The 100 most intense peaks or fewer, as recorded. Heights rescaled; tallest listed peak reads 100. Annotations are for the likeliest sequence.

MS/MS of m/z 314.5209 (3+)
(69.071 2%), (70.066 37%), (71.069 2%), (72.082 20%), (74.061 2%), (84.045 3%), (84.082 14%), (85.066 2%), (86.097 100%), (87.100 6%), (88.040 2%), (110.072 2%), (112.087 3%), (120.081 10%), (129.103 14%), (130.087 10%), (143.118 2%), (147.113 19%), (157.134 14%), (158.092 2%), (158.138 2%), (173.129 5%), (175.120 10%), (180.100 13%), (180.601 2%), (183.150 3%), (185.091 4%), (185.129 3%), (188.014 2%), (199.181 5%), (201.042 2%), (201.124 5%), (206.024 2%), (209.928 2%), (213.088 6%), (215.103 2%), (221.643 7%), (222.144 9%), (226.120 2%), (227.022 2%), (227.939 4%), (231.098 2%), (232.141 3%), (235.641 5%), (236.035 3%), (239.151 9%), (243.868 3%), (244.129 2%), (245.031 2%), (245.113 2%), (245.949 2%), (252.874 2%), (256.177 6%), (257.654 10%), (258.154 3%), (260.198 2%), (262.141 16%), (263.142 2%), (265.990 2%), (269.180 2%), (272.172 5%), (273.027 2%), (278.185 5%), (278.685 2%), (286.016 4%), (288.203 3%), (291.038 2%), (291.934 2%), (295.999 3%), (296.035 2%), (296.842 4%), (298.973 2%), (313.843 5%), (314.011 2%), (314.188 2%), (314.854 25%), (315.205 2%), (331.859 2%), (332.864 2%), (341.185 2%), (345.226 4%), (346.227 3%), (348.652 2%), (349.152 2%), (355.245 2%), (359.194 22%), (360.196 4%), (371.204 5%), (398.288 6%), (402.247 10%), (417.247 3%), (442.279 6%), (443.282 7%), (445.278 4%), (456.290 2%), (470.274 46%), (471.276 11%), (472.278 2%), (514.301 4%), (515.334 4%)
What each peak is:
y1+ +K	147.113
y1++	74.061
y2+ +D	262.141
y3+ +P	359.194
y3++	180.100
b2+ +VR	256.177
b3+ +V	355.245
b4+ +D	470.274
b4++	235.641
y1-H2O+	129.103
y1-NH3+	130.087
y2-H2O+	244.129
y2-NH3+	245.113
y3-H2O+	341.185
b2-NH3+	239.151
b2-NH3++	120.081
a4+	442.279
prec++	471.276
internal PD-CO	185.091
internal PD	213.088
internal VD	215.103
internal RVD	371.204
imm. P	70.066
imm. V	72.082
imm. K-NH3	84.082
imm. L/I	86.097
imm. D	88.040
imm. R-NH3	112.087
imm. P isotope	71.069
imm. L/I isotope	87.100
y3++ isotope	180.601
y2+ isotope	263.142
y3+ isotope	360.196
Match: VRVDLPDK (very likely, 90%)
Share of listed intensity explained: 62%
Protein match: Ubiquitin-conjugating enzyme E2 H (UBE2H, P62256)
Protein positions: 53-60
Taxon: Homo sapiens
Measured neutral mass: 940.541 Da
Order not shown by the fragments: V1-R2

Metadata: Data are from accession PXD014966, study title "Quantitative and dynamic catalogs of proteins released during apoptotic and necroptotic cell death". Sample from Homo sapiens. Recorded for this sample: time: 7 h; method: label-free. Digest: trypsin. Fragmentation was done with HCD.